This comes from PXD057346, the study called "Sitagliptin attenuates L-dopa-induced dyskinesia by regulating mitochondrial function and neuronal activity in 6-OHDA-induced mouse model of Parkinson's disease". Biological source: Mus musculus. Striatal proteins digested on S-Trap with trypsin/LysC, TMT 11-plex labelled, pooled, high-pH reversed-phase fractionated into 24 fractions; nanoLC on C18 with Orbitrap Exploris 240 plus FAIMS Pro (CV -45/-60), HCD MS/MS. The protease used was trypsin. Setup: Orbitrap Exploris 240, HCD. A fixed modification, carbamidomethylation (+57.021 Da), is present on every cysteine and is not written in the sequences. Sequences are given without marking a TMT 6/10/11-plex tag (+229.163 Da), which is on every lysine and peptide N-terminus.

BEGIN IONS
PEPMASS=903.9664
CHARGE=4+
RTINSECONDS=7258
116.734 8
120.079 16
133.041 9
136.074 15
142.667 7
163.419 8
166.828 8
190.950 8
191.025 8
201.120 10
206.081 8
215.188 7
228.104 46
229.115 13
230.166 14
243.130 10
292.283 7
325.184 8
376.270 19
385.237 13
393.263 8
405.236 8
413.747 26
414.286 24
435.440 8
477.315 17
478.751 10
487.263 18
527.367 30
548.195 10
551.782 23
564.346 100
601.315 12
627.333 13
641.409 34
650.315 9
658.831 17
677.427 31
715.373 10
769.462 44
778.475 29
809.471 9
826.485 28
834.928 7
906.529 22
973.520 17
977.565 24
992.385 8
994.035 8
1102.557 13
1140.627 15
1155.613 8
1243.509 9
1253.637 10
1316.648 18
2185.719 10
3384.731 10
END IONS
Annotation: y1 = 376.270 | y2 = 477.315 | y3 = 564.346 | y4 = 677.427 | y5 = 778.475 | y6 = 906.529 | y7 = 977.565 | y8 = 1140.627 | b2 = 414.286 | b3 = 527.367 | b4 = 641.409 | b5 = 769.462 | b6 = 826.485 | b7 = 973.520 | b8 = 1102.557 | b10 = 1316.648 | internal VT = 201.120 | internal EV = 229.115 | internal IE = 243.130 | Imm-C(cam) = 133.041 | Imm-Y = 136.074 | whole tag = 230.166
Best hit: LAINQGM[Oxidation]EVDLVTGLAIEEACYAQTISTK
Estimated probability: 99%
Modifications: oxidation on M7 | Molecular formula: C151[13C]8H264N36[15N]2O52S2 | Share of listed intensity explained: 57% | Backbone bonds with an ion: 16 of 28 | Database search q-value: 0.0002 | Order taken from the database: L1-A2, V9-D10, L11-C21